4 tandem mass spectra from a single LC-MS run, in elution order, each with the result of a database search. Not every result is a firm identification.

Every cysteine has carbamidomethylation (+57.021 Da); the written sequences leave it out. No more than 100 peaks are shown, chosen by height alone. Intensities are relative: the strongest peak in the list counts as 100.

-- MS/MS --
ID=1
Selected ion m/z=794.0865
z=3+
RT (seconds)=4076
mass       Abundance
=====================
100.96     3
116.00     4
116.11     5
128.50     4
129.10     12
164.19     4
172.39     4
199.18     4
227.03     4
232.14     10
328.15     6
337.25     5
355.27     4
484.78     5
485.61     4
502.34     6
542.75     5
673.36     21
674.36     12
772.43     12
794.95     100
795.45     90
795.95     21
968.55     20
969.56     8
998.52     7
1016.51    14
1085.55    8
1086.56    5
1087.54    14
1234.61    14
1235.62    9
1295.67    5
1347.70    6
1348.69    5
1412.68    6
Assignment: RK(gg)ELEEVSPETPVVPATTQR, probability 0.90
Matched peaks: 673.36 -> y6, 772.43 -> y7, 968.55 -> y9, 484.78 -> y9++, 1295.67 -> y12, 998.52 -> b7, 1085.55 -> b8, 1412.68 -> b11, 328.15 -> int(PET), 969.56 -> y9 M+1, 1086.56 -> b8 M+1

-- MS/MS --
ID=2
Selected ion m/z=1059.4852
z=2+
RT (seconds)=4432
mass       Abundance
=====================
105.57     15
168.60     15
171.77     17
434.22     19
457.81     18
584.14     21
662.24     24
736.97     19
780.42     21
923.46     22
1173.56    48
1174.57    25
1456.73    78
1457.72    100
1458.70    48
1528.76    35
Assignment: AEETCAPSVSYFK(gg)CVQK, probability 0.50; else AEETCAPSVSYFKCVQK(gg), probability 0.10; else something unlisted, probability 0.40
Matched peaks (best match): 923.46 -> y6, 1173.56 -> y8, 1456.73 -> y11, 662.24 -> b6, 1174.57 -> y8 M+1, 1457.72 -> y11 M+1

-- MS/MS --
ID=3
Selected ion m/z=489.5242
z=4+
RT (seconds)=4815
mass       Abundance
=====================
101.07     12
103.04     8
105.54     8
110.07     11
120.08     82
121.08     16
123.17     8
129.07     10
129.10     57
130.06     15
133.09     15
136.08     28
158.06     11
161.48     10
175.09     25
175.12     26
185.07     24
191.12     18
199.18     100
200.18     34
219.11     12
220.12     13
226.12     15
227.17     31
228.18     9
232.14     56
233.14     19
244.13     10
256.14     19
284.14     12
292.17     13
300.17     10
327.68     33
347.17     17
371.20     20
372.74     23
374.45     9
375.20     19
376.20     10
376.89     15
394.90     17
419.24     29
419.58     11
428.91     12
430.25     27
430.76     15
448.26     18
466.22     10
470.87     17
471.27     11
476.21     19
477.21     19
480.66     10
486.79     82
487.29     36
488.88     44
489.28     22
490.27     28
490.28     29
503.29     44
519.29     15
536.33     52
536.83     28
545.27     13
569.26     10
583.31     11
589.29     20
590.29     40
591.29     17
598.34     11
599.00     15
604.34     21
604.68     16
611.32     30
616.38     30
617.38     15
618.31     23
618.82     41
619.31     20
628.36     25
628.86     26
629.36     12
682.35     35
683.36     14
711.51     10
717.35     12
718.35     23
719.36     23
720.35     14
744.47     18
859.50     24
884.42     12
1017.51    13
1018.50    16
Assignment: unassigned

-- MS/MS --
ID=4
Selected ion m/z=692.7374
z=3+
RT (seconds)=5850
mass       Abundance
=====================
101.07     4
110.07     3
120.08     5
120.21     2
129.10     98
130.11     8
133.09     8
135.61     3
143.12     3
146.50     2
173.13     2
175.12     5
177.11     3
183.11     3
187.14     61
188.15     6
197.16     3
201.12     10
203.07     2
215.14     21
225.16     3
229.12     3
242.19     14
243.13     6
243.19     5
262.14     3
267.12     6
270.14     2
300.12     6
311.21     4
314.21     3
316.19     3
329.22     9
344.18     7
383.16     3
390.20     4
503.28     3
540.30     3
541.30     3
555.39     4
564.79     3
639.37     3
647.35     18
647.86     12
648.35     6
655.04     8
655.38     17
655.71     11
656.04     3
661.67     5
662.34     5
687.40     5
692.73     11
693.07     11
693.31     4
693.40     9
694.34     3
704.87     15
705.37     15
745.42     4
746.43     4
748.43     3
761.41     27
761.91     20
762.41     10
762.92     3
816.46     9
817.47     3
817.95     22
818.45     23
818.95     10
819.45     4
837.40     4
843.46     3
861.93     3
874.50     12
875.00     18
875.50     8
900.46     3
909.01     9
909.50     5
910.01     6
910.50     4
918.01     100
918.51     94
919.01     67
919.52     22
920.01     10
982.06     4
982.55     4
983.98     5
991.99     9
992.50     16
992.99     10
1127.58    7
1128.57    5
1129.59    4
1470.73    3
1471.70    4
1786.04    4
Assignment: LKSLLIDFFRGPTVSNIR, probability 0.99
Matched peaks: 175.12 -> y1, 843.46 -> y8, 647.35 -> y11++, 704.87 -> y12++, 761.41 -> y13++, 817.95 -> y14++, 874.50 -> y15++, 918.01 -> y16++, 982.06 -> y17++, 655.04 -> y17+++, 242.19 -> b2, 329.22 -> b3, 555.39 -> b5, 982.55 -> y9-NH3, 909.01 -> y16-H2O++, 225.16 -> b2-NH3, 311.21 -> b3-H2O, 692.73 -> p+++, 314.21 -> int(SLL), 120.08 -> F immonium, 243.19 -> b2 M+1, 647.86 -> y11++ M+1, 693.07 -> p+++ M+1, 693.40 -> p+++ M+2, 761.91 -> y13++ M+1, 762.41 -> y13++ M+2, 762.92 -> y13++ M+3, 818.45 -> y14++ M+1, 818.95 -> y14++ M+2, 819.45 -> y14++ M+3, 875.00 -> y15++ M+1, 875.50 -> y15++ M+2, 909.50 -> y16-H2O++ M+1, 910.01 -> y16-H2O++ M+2, 910.50 -> y16-H2O++ M+3, 918.51 -> y16++ M+1, 919.01 -> y16++ M+2, 919.52 -> y16++ M+3

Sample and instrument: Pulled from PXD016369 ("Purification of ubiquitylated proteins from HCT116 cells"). Taxonomy: Homo sapiens. Conditions of this sample: strain: HCT116; material: cells; health: colon carcinoma; treatment: untreated; dose: 0 M; time: 0 min; extract: di-Gly peptide enrichment of TUBE-captured ubiquitylated proteins. Digestion: trypsin. The peptides were measured on Q Exactive.